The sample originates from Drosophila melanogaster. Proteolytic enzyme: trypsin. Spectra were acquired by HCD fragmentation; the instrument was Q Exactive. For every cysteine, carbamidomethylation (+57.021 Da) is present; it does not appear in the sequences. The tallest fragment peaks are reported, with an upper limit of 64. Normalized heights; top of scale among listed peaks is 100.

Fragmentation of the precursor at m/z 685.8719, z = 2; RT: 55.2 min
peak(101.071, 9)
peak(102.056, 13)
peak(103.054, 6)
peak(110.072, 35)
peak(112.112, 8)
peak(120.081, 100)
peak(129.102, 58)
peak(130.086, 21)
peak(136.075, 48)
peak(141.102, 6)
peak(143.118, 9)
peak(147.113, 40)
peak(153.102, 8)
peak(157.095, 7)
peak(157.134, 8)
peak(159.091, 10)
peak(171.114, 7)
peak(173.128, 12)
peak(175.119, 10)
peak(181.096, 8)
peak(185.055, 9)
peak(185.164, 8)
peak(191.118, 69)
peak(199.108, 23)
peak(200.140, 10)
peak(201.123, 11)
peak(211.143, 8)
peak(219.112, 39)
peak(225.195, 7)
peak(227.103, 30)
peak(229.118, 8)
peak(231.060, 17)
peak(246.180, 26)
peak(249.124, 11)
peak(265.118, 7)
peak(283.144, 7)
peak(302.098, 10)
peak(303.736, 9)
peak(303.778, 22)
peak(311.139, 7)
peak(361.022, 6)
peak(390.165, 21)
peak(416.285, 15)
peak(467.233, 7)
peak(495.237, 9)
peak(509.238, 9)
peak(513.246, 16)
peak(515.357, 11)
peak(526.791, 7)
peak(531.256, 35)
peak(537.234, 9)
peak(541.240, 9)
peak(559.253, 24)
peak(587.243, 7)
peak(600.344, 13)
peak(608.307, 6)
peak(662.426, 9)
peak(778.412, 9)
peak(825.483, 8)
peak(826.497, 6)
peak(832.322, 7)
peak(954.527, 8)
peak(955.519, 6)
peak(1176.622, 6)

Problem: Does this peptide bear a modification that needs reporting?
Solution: No, none.

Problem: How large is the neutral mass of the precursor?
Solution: Subtract 1.00728 from the m/z and multiply the result by 2: 1369.729 Da.

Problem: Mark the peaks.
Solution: immonium F (120.08), a2 (191.12), y1-H2O (129.10), immonium Y (136.08), y1 (147.11), b2 (219.11), y2 (246.18), y1-NH3 (130.09), internal PEY (390.17), y4 (416.29), immonium E (102.06), y5 (515.36), internal PEYF (537.23), y6 (662.43), y7 (825.48), y8 (954.53)

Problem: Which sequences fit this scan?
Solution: AFTPEYFVGLVK [confident]

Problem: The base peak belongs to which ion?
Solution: The m/z 120.081 peak is immonium F, meaning the immonium ion of phenylalanine.

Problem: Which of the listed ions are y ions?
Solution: y1, y2, y4, y5, y6, y7 and y8.

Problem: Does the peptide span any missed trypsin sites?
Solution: No.

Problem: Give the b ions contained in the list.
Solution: b2.